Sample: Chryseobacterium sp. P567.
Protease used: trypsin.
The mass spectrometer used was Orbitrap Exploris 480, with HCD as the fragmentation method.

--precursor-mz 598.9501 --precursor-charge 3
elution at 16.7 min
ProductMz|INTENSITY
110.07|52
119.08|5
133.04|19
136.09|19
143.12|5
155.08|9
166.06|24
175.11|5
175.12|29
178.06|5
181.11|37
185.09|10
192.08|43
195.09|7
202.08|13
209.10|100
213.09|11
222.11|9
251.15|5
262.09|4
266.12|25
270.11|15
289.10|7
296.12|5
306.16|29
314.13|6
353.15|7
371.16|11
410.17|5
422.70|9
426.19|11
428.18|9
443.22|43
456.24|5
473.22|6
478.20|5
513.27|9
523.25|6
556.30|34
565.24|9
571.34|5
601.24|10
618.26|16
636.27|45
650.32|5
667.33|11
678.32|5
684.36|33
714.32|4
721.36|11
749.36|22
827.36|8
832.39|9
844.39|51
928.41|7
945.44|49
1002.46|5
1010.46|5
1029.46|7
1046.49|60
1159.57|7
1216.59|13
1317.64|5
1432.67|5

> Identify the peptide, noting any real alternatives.
AHGPDTGITTC[Carbamidomethyl]QLHMR
Confidence in the match: 99%

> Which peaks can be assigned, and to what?
b2 = 209.10 | y8 = 1046.49 | immonium H = 110.07 | y6 = 844.39 | y7 = 945.44 | b7 = 636.27 | y3 = 443.22 | a2 = 181.11 | y4 = 556.30 | y5 = 684.36 | y1 = 175.12 | y2 = 306.16 | b3 = 266.12 | b8 = 749.36 | immonium C(cam) = 133.04 | b7-H2O = 618.26 | GPD internal = 270.11 | y10 = 1216.59 | PD internal = 213.09 | GPDT internal = 371.16 | y5-NH3 = 667.33 | y3-NH3 = 426.19 | a8 = 721.36 | PD-CO internal = 185.09 | GP internal = 155.08 | y6²⁺ = 422.70 | y3²⁺ = 222.11 | b9-H2O = 832.39 | y6-NH3 = 827.36 | y7-NH3 = 928.41 | C[Carbamidomethyl]Q internal = 289.10 | y8-NH3 = 1029.46 | y9 = 1159.57 | HG internal = 195.09 | y7²⁺ = 473.22 | PDT internal = 314.13 | y11 = 1317.64 | b5 = 478.20 | LH internal = 251.15 | y12 = 1432.67 | y11-H2O²⁺ = 650.32 | PDT-H2O internal = 296.12 | TC[Carbamidomethyl] internal = 262.09